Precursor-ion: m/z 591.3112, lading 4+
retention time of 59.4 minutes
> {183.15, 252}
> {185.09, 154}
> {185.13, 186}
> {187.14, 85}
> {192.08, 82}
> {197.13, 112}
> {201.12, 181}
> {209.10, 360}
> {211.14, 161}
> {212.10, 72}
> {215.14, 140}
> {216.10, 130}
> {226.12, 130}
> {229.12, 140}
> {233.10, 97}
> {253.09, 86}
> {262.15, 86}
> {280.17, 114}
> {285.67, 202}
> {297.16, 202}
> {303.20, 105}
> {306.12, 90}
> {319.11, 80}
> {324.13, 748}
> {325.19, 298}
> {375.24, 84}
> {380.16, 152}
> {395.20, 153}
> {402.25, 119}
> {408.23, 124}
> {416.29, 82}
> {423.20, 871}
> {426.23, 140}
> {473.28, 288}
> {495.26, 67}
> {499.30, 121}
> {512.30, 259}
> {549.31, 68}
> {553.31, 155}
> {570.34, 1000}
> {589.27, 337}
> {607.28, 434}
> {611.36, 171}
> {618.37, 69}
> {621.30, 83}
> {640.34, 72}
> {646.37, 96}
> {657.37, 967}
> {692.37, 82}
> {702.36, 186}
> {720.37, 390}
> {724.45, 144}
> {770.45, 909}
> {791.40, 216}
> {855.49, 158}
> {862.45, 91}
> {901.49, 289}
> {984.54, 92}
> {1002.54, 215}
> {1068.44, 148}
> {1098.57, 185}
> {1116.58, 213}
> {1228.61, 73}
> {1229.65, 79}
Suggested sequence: AHDVPSIAASSPLNTMLSPAQVR, high
PTMs: none; Mass error: +2.0 ppm; Intensity explained: 77%; Source protein: DM10 domain-containing protein (LMXM_27_0870, E9AYY9); Residues: 220-242; Organism: Leishmania mexicana; Neutral mass: 2361.216 Da; Order taken from the database: A1-H2, P5-S6, A9-L13, Q21-R23
Fragment annotation:
183.15,int(PL-CO)
185.09,int(PS)
185.13,int(IA)
197.13,int(VP)
201.12,int(SI)
209.10,b2+
211.14,int(PL)
212.10,b4++
216.10,int(NT)
233.10,int(TM)
253.09,int(HD)
285.67,y5++
297.16,int(PAQ)
306.12,b3-H2O+
324.13,b3+
325.19,int(PLN)
395.20,a4+
402.25,y3+
423.20,b4+
426.23,int(PLNT)
473.28,y4+
553.31,y5-NH3+
570.34,y5+
589.27,b6-H2O+
607.28,b6+
640.34,y6-NH3+
657.37,y6+
702.36,b7-H2O+
720.37,b7+
770.45,y7+
791.40,b8+
901.49,y8+
984.54,y9-H2O+
1002.54,y9+
1098.57,y10-H2O+
1116.58,y10+

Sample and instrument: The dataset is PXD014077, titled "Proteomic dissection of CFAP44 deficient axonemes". Sample: Leishmania mexicana MHOM/GT/2001/U1103. Recorded for this sample: strain: MHOM/GT/2001/U1103 Cas9 T7; material: flagellar skeletons (axonemes) of promastigotes; genotype: parental (Cas9 T7); extract: detergent- and salt-insoluble flagellar skeleton fraction. Protein digestion was performed with trypsin. Instrument used: Q Exactive. Fragmentation used: HCD.